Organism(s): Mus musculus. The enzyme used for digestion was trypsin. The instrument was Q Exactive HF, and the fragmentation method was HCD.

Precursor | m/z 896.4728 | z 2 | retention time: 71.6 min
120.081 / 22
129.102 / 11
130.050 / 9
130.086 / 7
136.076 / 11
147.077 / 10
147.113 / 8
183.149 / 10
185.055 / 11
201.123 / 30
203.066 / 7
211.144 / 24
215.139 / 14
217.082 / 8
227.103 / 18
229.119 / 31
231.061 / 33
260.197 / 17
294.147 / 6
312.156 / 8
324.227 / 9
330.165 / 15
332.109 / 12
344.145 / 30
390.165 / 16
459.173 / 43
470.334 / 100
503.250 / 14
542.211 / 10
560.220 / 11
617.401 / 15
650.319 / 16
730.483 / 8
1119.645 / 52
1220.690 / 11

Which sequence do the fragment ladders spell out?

Given a precursor m/z of 896.4728 and a charge of 2+, the neutral mass equals 1790.931 Da.

y ladder as read from the C-terminus, with water plus a proton (19.018) as the base:
y1 147.113: +128.095 = K
y2 260.197: +113.084 = L/I
y4 470.334: +210.137 = tentatively L/I + P, order unknown
y5 617.401: +147.067 = F
y6 730.483: +113.082 = L/I
y(n) 1119.645: +389.162 = a gap (residues unknown)
y(n) 1220.690: +101.045 = T
What remains between the final y ion and the whole peptide (MH+)? 571.25 = a gap (residues unknown)

We read the b series from the N-terminus, starting from a proton (1.007):
b2 231.061: +230.054 = maybe D + D
b3 344.145: +113.084 = L/I
b4 459.173: +115.028 = D

b 459.173 plus y 1220.690 differs from the neutral mass plus two protons by 113.08 = L/I

Reading, N- to C-terminus: <gap 230.054>LDLT<gap 389.162>LF<gap 210.137>LK (unresolved stretches are given as masses). Leu and Ile weigh the same, so both are written L.

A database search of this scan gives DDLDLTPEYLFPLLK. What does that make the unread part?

230.054: DD, 230.054 by calculation
389.162: PEY, 389.159 by calculation
210.137: PL, 210.137 by calculation
Its calculated mass is 1790.934 Da, and the precursor gives 1790.931.

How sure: 0.99
Peak assignments:
y4	470.334
y9	1119.645
b4	459.173
b2	231.061
internal DL	229.119
b3	344.145
internal DL-CO	201.123
internal PL	211.144
Imm-F	120.081
internal PE	227.103
y2	260.197
internal PEY	390.165
internal PEYLF	650.319
internal DLT	330.165
y5	617.401
internal PEYL	503.250
internal LT	215.139
y1-H2O	129.102
Imm-Y	136.076
y10	1220.690
internal PL-CO	183.149
internal PLL	324.227
y6	730.483
y1	147.113
internal DLT-H2O	312.156
a2	203.066
y1-NH3	130.086